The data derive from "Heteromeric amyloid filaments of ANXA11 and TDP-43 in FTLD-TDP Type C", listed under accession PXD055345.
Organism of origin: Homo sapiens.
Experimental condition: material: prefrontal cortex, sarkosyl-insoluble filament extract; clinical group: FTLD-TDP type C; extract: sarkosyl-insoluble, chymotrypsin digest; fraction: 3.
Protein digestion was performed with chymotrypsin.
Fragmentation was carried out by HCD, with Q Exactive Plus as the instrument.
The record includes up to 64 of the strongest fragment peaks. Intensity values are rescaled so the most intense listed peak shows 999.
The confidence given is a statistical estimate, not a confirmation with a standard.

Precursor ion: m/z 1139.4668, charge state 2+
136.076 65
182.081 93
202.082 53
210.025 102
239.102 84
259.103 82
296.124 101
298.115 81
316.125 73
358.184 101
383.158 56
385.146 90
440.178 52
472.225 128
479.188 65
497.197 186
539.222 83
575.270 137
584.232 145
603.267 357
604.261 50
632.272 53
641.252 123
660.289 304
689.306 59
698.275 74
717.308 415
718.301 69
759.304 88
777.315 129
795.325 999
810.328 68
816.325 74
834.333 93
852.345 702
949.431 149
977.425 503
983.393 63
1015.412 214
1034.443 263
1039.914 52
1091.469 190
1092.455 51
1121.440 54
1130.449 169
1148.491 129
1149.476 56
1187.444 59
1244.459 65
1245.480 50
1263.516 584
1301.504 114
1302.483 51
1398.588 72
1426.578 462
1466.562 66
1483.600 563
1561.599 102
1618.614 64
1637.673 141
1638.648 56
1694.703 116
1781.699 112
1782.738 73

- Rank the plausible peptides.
  - GGSRNMGGPYGGGN[Deamidated]YGPGGSGGSGGY | 0.98

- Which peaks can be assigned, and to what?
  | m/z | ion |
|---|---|
| 136.076 | immonium Y |
| 182.081 | y1 |
| 202.082 | b3 |
| 239.102 | y2 |
| 259.103 | internal-GGSG |
| 296.124 | y3 |
| 358.184 | b4 |
| 383.158 | y4 |
| 440.178 | y5 |
| 472.225 | b5 |
| 479.188 | y6-18 |
| 497.197 | y6 |
| 575.270 | a6 |
| 584.232 | y7 |
| 603.267 | b6 |
| 641.252 | y8 |
| 660.289 | b7 |
| 698.275 | y9 |
| 717.308 | b8 |
| 777.315 | y10-18 |
| 795.325 | y10 |
| 810.328 | b18-18(2+) |
| 834.333 | y11-18 |
| 852.345 | y11 |
| 949.431 | a10 |
| 977.425 | b10 |
| 983.393 | b23-17(2+) |
| 1015.412 | y12 |
| 1034.443 | b11 |
| 1039.914 | b25-18(2+) |
| 1091.469 | b12 |
| 1130.449 | y13 |
| 1148.491 | b13 |
| 1263.516 | b14 |
| 1301.504 | y16 |
| 1398.588 | a15 |
| 1426.578 | b15 |
| 1466.562 | b16-17 |
| 1483.600 | b16 |
| 1637.673 | b18 |
| 1694.703 | b19 |

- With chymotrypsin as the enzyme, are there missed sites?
  Yes, 2; the enzyme did not cut after Y10 and Y15.

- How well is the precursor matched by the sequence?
  We calculate m/z 1139.4643, so the error is +2.2 ppm.

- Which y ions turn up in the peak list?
  y1, y2, y3, y4, y5, y6, y7, y8, y9, y10, y11, y12, y13 and y16.

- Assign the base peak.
  m/z 795.325 is labelled y10, which refers to the last 10 residues (PGGSGGSGGY), charge 1+.